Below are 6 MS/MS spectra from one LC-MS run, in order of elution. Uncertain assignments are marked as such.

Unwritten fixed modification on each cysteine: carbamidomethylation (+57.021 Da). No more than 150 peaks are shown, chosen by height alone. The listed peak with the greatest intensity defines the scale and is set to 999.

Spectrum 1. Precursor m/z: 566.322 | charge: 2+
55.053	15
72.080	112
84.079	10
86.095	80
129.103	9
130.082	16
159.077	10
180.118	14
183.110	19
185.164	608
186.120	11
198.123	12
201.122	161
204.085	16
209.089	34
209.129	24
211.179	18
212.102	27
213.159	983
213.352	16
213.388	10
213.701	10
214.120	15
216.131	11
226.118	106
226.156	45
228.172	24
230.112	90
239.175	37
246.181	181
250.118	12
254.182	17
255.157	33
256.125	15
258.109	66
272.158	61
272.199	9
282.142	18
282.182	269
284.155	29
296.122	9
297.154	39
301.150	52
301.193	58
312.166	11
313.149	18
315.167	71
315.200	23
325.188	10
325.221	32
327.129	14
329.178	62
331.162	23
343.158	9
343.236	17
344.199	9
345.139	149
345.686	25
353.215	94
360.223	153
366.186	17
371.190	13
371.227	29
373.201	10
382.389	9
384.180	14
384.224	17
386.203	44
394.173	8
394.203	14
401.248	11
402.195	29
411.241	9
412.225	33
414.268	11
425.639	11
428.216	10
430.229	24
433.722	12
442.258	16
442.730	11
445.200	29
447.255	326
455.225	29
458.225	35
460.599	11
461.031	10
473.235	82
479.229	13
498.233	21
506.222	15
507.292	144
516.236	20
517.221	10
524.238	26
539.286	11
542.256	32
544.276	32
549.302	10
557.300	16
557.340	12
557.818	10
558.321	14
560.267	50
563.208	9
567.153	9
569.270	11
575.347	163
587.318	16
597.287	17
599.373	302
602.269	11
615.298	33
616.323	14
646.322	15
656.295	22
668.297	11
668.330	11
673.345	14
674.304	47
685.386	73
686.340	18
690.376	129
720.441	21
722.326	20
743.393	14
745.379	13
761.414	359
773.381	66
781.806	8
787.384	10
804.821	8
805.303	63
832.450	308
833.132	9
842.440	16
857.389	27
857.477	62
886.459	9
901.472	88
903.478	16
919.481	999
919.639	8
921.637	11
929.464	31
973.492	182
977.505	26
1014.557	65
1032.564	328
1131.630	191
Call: VLSAADKSNVK
Assignment confidence: 0.99
Runners-up: none close
Neutral mass: 1130.629 Da
Peak labels:
72.080 Imm-V
86.095 Imm-L/I
129.103 y1-H2O
159.077 internal SA
183.110 internal LS-H2O
185.164 a2
198.123 internal KS-H2O
201.122 internal LS
212.102 internal SAA-H2O
213.159 b2
216.131 internal KS
228.172 y2-H2O
230.112 internal SAA
246.181 y2
258.109 internal AAD
272.158 internal LSA
272.199 a3
282.182 b3-H2O
301.150 internal SNV
313.149 internal DKS-H2O
315.167 internal ADK
331.162 internal DKS
343.236 a4
345.139 internal SAAD
353.215 b4-H2O
360.223 y3
371.227 b4
386.203 internal AADK
402.195 internal ADKS
430.229 y4-NH3
445.200 internal DKSN
447.255 y4
539.286 b6-H2O
557.340 y5-H2O
558.321 y5-NH3
575.347 y5
673.345 y6-NH3
685.386 b7
690.376 y6
761.414 y7
832.450 y8
886.459 b9
901.472 y9-H2O
919.481 y9
1014.557 y10-H2O
1032.564 y10
1131.630 prec

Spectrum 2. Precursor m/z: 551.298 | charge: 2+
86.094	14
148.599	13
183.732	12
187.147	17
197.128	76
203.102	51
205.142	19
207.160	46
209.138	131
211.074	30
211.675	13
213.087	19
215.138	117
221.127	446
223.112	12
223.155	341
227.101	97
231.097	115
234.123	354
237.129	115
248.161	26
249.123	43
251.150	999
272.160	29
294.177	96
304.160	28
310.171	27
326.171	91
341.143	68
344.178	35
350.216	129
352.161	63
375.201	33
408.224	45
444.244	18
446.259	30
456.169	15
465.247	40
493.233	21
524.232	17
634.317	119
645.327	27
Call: ITELGNVAER
Assignment confidence: 0.90
Runners-up: none close
Neutral mass: 1100.581 Da
Peak labels:
86.094 Imm-L/I
197.128 b2-H2O
215.138 b2
304.160 y2
326.171 b3-H2O
344.178 b3
375.201 y3
645.327 y6
Further peaks fit a co-eluting peptide: LHVDPENFK (2+), giving b2 251.150, y2 294.177, b3 350.216, y3 408.224, b4 465.247, y5 634.317

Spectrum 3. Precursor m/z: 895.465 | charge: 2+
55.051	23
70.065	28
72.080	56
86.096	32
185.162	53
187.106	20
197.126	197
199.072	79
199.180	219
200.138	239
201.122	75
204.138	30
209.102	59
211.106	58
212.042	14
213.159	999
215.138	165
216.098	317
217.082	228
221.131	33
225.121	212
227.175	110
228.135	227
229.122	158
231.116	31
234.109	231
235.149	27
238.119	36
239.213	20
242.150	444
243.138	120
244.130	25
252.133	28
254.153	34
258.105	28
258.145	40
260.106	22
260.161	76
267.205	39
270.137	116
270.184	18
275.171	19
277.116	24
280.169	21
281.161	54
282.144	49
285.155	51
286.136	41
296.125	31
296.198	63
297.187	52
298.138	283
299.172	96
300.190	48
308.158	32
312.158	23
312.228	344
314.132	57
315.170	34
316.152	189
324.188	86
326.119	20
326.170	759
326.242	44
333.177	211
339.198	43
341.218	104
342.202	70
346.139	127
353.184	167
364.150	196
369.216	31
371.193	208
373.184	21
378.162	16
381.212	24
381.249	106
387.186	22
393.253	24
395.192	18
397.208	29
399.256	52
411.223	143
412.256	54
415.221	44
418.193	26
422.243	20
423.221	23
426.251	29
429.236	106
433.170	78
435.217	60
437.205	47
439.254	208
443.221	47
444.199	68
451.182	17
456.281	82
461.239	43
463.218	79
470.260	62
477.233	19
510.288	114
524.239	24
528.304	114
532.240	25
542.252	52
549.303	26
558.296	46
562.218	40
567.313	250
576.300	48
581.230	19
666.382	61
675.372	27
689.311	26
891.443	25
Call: VLVSEFSEPVELQVAGS
Assignment confidence: 0.99
Runners-up: none close
Neutral mass: 1788.915 Da
Peak labels:
70.065 Imm-P
72.080 Imm-V
86.096 Imm-L/I
185.162 a2
213.159 b2
216.098 y3-H2O
228.135 internal VAG
234.109 y3
296.125 internal SEP-H2O
298.138 internal VSE-H2O
299.172 internal QVA
300.190 internal LVS
312.228 b3
314.132 internal SEP
315.170 y4-H2O
316.152 internal VSE
326.170 internal EPV
333.177 y4
341.218 internal LQV
342.202 internal VEL
346.139 internal SEF-H2O
353.184 internal ELQ-H2O
364.150 internal SEF
371.193 internal ELQ
381.249 b4-H2O
399.256 b4
412.256 internal LQVA
429.236 internal LVSE
439.254 internal PVEL
443.221 y5-H2O
451.182 internal SEFS
461.239 y5
463.218 internal VSEF
470.260 internal VELQ
510.288 b5-H2O
528.304 b5
567.313 internal PVELQ
666.382 internal PVELQV
675.372 b6
891.443 b8

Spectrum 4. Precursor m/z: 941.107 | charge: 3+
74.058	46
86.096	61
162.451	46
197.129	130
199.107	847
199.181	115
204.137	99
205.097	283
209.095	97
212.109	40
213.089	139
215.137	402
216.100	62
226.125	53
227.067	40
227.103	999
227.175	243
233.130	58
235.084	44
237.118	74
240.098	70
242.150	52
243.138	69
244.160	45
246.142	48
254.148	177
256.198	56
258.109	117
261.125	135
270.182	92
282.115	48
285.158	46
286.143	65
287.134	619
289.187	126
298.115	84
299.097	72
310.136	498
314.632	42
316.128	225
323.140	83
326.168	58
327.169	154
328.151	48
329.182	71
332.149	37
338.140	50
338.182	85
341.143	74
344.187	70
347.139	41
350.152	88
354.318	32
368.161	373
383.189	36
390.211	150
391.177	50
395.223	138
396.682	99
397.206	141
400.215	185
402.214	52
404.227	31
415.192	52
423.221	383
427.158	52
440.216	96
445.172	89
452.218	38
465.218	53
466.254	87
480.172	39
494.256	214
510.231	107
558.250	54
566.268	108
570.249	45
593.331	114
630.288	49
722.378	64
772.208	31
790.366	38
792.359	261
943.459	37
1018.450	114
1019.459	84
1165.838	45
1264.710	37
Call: GFYPPDIAVEWEITGQPEPENNYR
Assignment confidence: 0.90
Runners-up: none close
Neutral mass: 2820.299 Da
Peak labels:
74.058 Imm-T
86.096 Imm-L/I
205.097 b2
338.182 y2
350.152 b3-H2O
368.161 b3
396.682 y6^2
452.218 y3
465.218 b4
566.268 y4
790.366 b7
792.359 y6
1018.450 y8
1019.459 y8 M+1

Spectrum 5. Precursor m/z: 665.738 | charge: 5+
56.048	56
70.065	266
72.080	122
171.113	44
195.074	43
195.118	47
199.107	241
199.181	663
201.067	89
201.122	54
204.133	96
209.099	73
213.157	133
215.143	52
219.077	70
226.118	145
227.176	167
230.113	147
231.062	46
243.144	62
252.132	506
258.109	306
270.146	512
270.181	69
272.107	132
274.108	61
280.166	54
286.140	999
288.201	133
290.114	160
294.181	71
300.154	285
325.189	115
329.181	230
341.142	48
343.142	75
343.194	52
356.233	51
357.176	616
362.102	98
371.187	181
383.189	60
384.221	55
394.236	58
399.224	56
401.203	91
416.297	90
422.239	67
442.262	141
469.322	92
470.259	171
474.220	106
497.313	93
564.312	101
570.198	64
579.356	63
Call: VADALTQAVAHMDDLPTAMSALSDLHAYKLR
Assignment confidence: 0.90
Runners-up: none close
Neutral mass: 3323.654 Da
Peak labels:
70.065 Imm-P
72.080 Imm-V
171.113 b2
252.132 internal PTA-H2O
258.109 internal ADA
270.146 internal PTA
272.107 internal AMS-H2O
286.140 b3
288.201 y2
290.114 internal AMS
300.154 internal DAL
329.181 a4
357.176 b4
362.102 internal MDD
394.236 y6^2
401.203 internal DALT
416.297 y3
442.262 y7-NH3^2
470.259 b5
579.356 y4

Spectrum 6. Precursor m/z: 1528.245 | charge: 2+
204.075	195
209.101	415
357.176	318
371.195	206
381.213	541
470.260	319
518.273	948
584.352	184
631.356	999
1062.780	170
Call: VADALTQAVAHMDDLPTAMSALSDLHAYK
Assignment confidence: 0.60
Runners-up: none close
Neutral mass: 3054.475 Da
Peak labels:
209.101 internal AH
357.176 b4
371.195 internal ADAL
381.213 y3
470.260 b5
518.273 y4
631.356 y5

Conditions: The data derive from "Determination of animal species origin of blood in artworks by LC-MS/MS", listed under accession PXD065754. Experimental condition: extract: tryptic peptide digest. Enzymatic digestion was performed using trypsin. The spectra were recorded on timsTOF HT.